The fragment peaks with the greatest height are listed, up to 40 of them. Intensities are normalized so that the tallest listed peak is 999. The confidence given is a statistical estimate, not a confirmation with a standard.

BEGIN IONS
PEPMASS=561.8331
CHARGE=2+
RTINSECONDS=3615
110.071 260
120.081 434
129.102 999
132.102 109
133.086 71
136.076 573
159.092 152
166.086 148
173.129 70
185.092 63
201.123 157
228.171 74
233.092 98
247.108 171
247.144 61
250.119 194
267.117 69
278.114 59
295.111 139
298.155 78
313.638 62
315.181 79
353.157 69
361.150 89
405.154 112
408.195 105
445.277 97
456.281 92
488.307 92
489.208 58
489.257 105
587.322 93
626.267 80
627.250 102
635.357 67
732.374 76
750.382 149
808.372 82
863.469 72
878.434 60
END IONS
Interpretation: unassigned

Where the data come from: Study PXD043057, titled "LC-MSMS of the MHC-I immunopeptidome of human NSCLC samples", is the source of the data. This sample is of Homo sapiens origin. These are peptides measured without any protease digest. Measured on orbitrap.